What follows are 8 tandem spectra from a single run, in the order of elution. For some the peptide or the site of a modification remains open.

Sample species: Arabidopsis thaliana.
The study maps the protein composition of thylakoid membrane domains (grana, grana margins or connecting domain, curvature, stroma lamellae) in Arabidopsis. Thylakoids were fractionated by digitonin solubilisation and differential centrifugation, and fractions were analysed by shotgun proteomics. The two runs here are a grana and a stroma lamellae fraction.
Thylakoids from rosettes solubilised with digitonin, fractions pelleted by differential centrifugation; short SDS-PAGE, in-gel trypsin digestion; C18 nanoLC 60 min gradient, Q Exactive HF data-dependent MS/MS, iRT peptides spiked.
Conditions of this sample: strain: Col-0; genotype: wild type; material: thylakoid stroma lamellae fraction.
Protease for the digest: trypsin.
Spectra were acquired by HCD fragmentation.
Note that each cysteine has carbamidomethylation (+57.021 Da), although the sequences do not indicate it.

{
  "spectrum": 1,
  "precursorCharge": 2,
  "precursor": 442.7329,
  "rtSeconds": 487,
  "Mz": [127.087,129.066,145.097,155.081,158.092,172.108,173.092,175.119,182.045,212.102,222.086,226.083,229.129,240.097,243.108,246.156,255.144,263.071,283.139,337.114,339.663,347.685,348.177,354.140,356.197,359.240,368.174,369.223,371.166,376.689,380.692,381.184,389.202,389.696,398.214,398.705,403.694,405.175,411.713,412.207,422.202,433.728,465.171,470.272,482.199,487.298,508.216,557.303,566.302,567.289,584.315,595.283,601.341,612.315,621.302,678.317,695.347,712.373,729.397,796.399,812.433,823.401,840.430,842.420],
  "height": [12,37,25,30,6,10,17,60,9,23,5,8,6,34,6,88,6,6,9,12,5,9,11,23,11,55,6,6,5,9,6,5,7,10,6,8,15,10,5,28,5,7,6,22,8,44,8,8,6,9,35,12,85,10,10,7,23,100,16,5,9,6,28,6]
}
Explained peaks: no ion series assigned
Top hit: no reliable match

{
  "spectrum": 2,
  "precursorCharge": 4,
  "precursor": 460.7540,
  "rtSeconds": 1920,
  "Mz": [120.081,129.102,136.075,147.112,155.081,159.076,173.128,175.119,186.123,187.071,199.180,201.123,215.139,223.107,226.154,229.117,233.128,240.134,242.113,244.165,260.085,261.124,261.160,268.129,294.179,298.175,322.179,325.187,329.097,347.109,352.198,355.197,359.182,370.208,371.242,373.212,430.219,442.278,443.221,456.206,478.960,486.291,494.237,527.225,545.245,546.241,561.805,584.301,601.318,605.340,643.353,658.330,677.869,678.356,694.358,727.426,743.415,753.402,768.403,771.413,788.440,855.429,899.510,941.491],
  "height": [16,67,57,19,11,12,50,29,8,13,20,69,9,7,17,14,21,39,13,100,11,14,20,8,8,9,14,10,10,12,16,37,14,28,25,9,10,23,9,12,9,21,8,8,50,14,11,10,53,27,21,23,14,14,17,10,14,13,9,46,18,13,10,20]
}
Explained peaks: y1 +K 147.112, y2 +P 244.165, y3 +E 373.212, y4 +I 486.291, y5 +D 601.318, y9 941.491, b2 +RW[Oxidation] 359.182, b3 +A 430.219, b4 +D 545.245, b5 +L 658.330, b6 +I 771.413, b7 +K 899.510, y1-18 129.102, y2-18 226.154, y3-18 355.197, b6-18 753.402, b10-18^2 561.805, a6 743.415, PGS internal 242.113, KPGS internal 370.208, PGSVD internal 456.206
Top hit: RW[Oxidation]ADLIKPGSVDIEPK
Certainty: 0.75

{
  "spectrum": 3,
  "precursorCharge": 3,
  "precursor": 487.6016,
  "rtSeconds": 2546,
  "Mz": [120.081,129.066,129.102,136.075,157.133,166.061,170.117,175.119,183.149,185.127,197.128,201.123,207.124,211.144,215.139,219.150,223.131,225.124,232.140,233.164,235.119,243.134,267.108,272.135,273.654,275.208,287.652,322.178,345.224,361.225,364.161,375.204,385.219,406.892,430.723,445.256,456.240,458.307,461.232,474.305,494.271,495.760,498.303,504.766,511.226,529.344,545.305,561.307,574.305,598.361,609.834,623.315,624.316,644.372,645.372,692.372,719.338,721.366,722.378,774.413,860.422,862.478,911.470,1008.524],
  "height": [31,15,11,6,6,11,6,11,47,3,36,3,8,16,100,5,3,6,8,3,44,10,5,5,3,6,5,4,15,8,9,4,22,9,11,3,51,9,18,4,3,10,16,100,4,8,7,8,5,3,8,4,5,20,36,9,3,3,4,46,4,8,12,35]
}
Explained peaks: y1 +R 175.119, y2 +N[Ammonia-loss] 272.135, y3 +L 385.219, y4 +I 498.303, y5 +F 645.372, y6 +E 774.413, y7 +H 911.470, y7^2 456.240, y8 +P 1008.524, y8^2 504.766, y9^2 +L 561.307, y10^2 +P 609.834, y10^3 406.892, b2 +EI 243.134, y8-18^2 495.760, b2-18 225.124, b3-18 322.178, a2 215.139, IP-28 internal 183.149, PH-28 internal 207.124, IP internal 211.144, PH internal 235.119, HE internal 267.108, PHE internal 364.161, PLPH internal 445.256, PHEF internal 511.226, PHEFI internal 624.316, PLPHEF internal 721.366, F immonium 120.081
Top hit: EIPLPHEFILN[Ammonia-loss]R
Certainty: 0.75

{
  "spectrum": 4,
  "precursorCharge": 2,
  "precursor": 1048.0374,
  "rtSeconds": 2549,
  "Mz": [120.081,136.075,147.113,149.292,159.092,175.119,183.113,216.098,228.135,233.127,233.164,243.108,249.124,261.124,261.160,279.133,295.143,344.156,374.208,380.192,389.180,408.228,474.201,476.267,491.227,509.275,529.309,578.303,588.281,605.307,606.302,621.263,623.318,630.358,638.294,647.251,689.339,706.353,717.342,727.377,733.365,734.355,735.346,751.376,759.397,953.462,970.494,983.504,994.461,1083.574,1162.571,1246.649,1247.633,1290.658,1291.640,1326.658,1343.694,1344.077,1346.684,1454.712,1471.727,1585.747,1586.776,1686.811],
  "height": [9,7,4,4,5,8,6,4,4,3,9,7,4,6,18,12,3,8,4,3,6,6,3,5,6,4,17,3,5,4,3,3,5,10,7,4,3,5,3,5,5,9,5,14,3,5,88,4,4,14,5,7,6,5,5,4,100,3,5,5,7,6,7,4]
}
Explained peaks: y1 +R 175.119, y5 529.309, y6 +T 630.358, y7 +E 759.397, y9 +PN 970.494, y10 +L 1083.574, y11 +Y 1246.649, y12 +P 1343.694, b2 +IF 261.160, b3 +F 408.228, b4 +T 509.275, b5 +N 623.318, b6 +Q 751.376, y9-17 953.462, y12-17 1326.658, y13-18^2 727.377, b5-18 605.307, b6-18 733.365, b6-17 734.355, b8-17 994.461, a2 233.164, TN internal 216.098, PY-28 internal 233.127, NQ internal 243.108, FT internal 249.124, PY internal 261.124, FF internal 295.143, TNQ internal 344.156, PYL internal 374.208, QPY internal 389.180, FTNQ internal 491.227, F immonium 120.081, Y immonium 136.075
Top hit: IFFTNQPYLPNETPSGLR as its M+1 isotope
Certainty: 0.99
Bonds covered: 12 of 17

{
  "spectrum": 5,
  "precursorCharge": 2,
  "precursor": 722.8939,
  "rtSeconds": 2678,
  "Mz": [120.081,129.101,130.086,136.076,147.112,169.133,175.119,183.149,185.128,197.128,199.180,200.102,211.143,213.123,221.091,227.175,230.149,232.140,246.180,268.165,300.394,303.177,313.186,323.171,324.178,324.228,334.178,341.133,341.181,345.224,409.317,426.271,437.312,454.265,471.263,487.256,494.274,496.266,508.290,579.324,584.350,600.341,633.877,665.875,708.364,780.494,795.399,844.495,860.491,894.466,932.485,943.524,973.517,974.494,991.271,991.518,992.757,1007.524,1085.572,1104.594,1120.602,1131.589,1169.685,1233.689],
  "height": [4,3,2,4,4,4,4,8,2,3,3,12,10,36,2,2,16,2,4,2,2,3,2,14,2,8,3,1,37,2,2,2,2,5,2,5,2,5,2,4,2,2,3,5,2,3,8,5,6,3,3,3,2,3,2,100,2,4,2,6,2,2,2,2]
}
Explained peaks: y1 +R 175.119, y2 +G 232.140, y3 +L 345.224, y4 +Y 508.290, y5 +A 579.324, y6 +E 708.364, y7 +S 795.399, y8 +V 894.466, y9 +P 991.518, y9^2 496.266, y10 +I 1104.594, b2 +[Formyl]-IA 213.123, b3 +Q 341.181, b4 +I 454.265, y9-18 973.517, y9-17 974.494, y9-18^2 487.256, b3-18 323.171, a2 185.128, a3 313.186, a4 426.271, PV-28 internal 169.133, IP-28 internal 183.149, PV internal 197.128, AQ internal 200.102, IP internal 211.143, YLG internal 334.178, Y immonium 136.076
Top hit: [Formyl]-IAQIPVSEAYLGR
Certainty: 0.85
Bonds covered: 11 of 12
Protein: ATP synthase subunit alpha, chloroplastic (atpA, P56757)
Location: 95-107
Protein's organism: Arabidopsis thaliana

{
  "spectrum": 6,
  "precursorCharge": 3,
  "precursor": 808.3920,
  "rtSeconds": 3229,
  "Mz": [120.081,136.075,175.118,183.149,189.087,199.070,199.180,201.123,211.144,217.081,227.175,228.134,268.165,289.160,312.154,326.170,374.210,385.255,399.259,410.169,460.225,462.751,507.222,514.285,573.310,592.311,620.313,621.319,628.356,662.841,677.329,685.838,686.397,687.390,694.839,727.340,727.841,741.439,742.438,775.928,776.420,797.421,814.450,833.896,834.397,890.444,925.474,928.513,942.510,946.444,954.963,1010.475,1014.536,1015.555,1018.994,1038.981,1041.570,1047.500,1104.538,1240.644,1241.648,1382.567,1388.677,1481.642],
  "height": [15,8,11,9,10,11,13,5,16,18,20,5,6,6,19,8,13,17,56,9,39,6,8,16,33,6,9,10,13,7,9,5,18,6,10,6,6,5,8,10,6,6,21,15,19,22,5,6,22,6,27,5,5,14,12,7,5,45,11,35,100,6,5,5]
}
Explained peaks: no ion series assigned
Top hit: none found

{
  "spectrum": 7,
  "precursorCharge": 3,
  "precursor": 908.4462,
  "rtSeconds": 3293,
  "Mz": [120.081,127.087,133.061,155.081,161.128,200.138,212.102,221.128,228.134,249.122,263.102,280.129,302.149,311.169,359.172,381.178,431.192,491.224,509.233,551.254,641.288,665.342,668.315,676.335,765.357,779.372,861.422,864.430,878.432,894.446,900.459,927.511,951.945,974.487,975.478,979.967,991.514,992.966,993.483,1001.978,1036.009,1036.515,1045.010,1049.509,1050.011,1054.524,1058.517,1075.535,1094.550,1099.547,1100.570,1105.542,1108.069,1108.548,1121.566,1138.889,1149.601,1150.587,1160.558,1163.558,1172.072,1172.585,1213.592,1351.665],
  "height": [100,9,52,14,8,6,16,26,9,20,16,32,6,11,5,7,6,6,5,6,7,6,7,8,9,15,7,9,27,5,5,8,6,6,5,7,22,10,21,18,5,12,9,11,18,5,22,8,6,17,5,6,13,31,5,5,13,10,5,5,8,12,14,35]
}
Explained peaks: y1 +N 133.061, y2 +F 280.129, y3 +T 381.178, y4 +Q 509.233, b2 +GP 155.081, b3 +F 302.149, b4 +E 431.192, b9 1036.515, b10 +L 1149.601, b12 +SD 1351.665, b12^2 676.335, b17^2 1001.978, b18^2 +I 1058.517, b20^2 +VQ 1172.072, y2-17 263.102, y4-18 491.224, b6-17 641.288, b17-18^2 992.966, b18-18^2 1049.509, b18-17^2 1050.011, b19-17^2 1099.547, b20-17^2 1163.558, b21-18^2 1213.592, a2 127.087, NL-28 internal 200.138, TF-28 internal 221.128, NL internal 228.134, TF internal 249.122, F immonium 120.081
Top hit: GPFENLLQHLSDPW[Oxidation]HNTIVQTFN
Certainty: 0.45
Not ruled out: GPFENLLQHLSDPWH[Oxidation]NTIVQTFN, 0.15; GPFENLLQHLSDP[Oxidation]WHNTIVQTFN, 0.10
Same sequence; the site is what is uncertain.

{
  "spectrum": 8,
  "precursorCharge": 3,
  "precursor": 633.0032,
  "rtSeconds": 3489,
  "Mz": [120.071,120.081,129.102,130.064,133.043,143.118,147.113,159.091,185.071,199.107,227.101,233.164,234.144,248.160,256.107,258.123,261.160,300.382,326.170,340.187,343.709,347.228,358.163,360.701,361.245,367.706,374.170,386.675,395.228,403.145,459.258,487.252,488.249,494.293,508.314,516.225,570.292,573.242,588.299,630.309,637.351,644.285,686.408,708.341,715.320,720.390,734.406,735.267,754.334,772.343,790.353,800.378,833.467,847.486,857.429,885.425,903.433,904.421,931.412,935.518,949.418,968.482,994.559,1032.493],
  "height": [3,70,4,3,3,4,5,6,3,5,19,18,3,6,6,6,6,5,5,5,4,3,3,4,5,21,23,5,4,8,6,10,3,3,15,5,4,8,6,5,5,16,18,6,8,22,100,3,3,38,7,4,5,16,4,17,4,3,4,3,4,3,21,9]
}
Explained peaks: y1 +K 147.113, y2 +T 248.160, y3 +L 361.245, y4 +F 508.314, y5 +E 637.351, y6 +P 734.406, y6^2 367.706, y7 +I 847.486, y8 +F 994.559, b2 +WA 258.123, b8 790.353, b9 +I 903.433, y1-18 129.102, b3-18 403.145, b4-18 516.225, b5-18 573.242, b6-18 644.285, b7-18 715.320, b8-18 772.343, b9-18 885.425, b10-18 1032.493, PE-28 internal 199.107, PE internal 227.101, IF-28 internal 233.164, IF internal 261.160, IPE internal 340.187, PEF internal 374.170, FIPE internal 487.252, PEFLT internal 588.299, F immonium 120.081, W immonium 159.091
Top hit: WAM[Dioxidation]LGAAGIFIPEFLTK
Certainty: 0.85
Bonds covered: 10 of 16